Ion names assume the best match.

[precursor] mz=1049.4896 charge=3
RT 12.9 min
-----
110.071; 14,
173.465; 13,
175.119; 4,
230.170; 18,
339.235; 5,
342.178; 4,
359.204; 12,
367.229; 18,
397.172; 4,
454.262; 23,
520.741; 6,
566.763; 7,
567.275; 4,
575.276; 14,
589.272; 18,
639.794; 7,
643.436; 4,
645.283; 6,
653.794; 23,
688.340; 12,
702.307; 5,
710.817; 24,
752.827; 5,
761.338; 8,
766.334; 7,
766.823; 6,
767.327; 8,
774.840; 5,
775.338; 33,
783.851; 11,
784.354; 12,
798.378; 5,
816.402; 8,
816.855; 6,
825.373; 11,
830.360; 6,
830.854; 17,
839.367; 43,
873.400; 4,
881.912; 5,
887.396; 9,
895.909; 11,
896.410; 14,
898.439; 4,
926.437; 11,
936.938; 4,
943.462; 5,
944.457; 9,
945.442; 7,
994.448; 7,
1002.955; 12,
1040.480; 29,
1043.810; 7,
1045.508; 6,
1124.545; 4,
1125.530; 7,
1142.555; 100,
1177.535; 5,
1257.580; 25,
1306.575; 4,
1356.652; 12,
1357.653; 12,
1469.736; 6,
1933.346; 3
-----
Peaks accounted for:
mz,ion
175.119,y(1) +R
359.204,y(3) +PS
688.340,y(6) +SNQ
816.402,y(7) +Q
944.457,y(8) +Q
1045.508,y(9) +T
1142.555,y(10) +P
1257.580,y(11) +D
1356.652,y(12) +V
1469.736,y(13) +L
367.229,b(1) +(tmt)-H
454.262,b(2) +S
798.378,b(5) +PC(cam)S
926.437,b(6) +Q
1040.480,b(7) +N
520.741,b(7)++
1177.535,b(8) +H
589.272,b(8)++
1306.575,b(9) +E
653.794,b(9)++
710.817,b(10)++ +N
775.338,b(11)++ +E
839.367,b(12)++ +Q
895.909,b(13)++ +L
945.442,b(14)++ +V
1002.955,b(15)++ +D
342.178,y(3)-NH3
1124.545,y(10)-H2O
1125.530,y(10)-NH3
645.283,b(9)-NH3++
702.307,b(10)-NH3++
766.334,b(11)-H2O++
766.823,b(11)-NH3++
830.360,b(12)-H2O++
830.854,b(12)-NH3++
887.396,b(13)-NH3++
936.938,b(14)-NH3++
994.448,b(15)-NH3++
339.235,a(1)
898.439,a(6)
1043.810,precursor-NH3+++
110.071,Imm-H
230.170,whole tag
767.327,b(11)-NH3++ isotope
896.410,b(13)++ isotope
1357.653,y(12) isotope
Top candidate: (tmt)-HSPC(cam)SQNHENEQLVDPTQQSNQPSR 99%
Mods: a TMT 6/10/11-plex tag on the N-terminus and carbamidomethylation on C4
Calculated monoisotopic mass: 3145.4434 Da
Error: +1.1 ppm
Matched intensity: 83%
Cleavages seen: 19 of 24
Protein: Major facilitator superfamily (MFS) profile domain-containing protein (CTHT_0011830, G0S0Z9)
Protein positions: 236-260
Taxon: Chaetomium thermophilum
Order taken from the database: P3-S5, S20-Q22, P23-S24

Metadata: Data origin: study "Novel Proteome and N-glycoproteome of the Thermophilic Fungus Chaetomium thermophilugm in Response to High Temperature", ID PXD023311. Origin (species): Thermochaetoides thermophila. Conditions of this sample: strain: CGMCC 3.17990; material: mycelium; medium: CCM medium; time: 3 days growth; temperature: 30, 50 and 55 °C mixed in one TMT set; fraction: 4. Proteolytic enzyme: trypsin. Instrument: Q Exactive Plus; fragmentation: HCD.